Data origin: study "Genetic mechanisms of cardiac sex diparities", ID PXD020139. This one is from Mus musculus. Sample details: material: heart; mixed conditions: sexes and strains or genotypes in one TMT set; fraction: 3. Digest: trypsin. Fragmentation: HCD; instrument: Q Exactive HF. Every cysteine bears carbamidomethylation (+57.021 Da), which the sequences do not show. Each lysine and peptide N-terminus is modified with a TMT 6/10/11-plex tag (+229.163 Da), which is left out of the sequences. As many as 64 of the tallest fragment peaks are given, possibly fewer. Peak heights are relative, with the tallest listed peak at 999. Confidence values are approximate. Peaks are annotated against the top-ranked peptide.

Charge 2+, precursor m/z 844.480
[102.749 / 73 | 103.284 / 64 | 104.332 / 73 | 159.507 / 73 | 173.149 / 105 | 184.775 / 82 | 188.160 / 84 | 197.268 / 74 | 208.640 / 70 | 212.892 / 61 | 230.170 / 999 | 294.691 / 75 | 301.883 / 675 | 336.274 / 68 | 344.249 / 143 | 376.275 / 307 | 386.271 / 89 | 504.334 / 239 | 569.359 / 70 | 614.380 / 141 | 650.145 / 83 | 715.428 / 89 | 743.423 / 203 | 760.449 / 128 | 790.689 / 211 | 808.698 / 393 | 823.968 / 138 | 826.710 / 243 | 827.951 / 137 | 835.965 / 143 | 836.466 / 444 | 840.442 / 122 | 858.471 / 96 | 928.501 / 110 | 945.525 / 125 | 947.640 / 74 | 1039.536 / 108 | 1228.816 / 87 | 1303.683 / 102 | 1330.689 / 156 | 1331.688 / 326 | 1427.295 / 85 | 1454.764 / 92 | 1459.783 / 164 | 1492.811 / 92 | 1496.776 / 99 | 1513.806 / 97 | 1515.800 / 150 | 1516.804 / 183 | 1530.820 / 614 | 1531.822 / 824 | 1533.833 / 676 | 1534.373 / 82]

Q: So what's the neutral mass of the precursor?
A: 1686.945 Da, obtained as 2 × (m/z − 1.00728).

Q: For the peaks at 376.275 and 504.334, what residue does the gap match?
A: The interval measures 128.059 and matches glutamine (Q), residue mass 128.059.

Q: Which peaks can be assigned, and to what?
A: [(230.17, "whole tag"), (376.28, "y1+"), (386.27, "b1+"), (504.33, "y2+"), (614.38, "b3+"), (715.43, "a4+"), (743.42, "b4+"), (760.45, "y4+"), (835.97, "p-NH3++"), (840.44, "b5-NH3+"), (928.50, "b6+"), (945.53, "y6+"), (1039.54, "b7-NH3+")]

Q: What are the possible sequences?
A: RVEENAQQQK (99%)